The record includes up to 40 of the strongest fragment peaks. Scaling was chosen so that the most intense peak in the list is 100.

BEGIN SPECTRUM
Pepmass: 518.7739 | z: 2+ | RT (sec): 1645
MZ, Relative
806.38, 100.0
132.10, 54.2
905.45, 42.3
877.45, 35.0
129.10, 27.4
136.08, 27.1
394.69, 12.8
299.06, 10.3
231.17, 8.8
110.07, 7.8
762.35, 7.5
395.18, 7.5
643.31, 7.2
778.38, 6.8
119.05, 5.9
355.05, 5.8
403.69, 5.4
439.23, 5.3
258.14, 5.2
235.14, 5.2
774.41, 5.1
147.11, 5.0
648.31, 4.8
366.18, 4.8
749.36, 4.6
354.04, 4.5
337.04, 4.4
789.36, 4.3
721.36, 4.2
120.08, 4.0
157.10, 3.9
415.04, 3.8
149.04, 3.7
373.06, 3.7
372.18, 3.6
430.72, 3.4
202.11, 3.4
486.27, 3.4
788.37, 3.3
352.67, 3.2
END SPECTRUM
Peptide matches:
1) YVRDNTGVL (0.99)
Mods: none | Chemical formula: C45H73N13O15 | Calculated monoisotopic mass: 1035.5349 Da | Matched intensity: 79% | Protein match: CST complex subunit CTC1 (CTC1, Q2NKJ3) | Residues: 134-142 | Protein's organism: Homo sapiens | Order not fixed by the main ion series: Y1-V2, R3-N5
Ions assigned: 132.10 -> y1 | 231.17 -> y2 | 774.41 -> y7 | 648.31 -> b5 | 749.36 -> b6 | 806.38 -> b7 | 403.69 -> b7 2+ | 905.45 -> b8 | 366.18 -> b6-H2O 2+ | 788.37 -> b7-H2O | 789.36 -> b7-NH3 | 394.69 -> b7-H2O 2+ | 395.18 -> b7-NH3 2+ | 235.14 -> a2 | 721.36 -> a6 | 778.38 -> a7 | 877.45 -> a8 | 129.10 -> int GV-CO | 157.10 -> int GV | 258.14 -> int TGV | 136.08 -> imm. Y

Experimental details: Species of origin: Homo sapiens. Sample details: strain: LP-1; material: cell line MHC class I immunopeptides; extract: sequential acetonitrile elution (mix). No protease digestion was performed before the peptides were measured. The peptide ions were fragmented by HCD; the mass spectrometer was Q Exactive.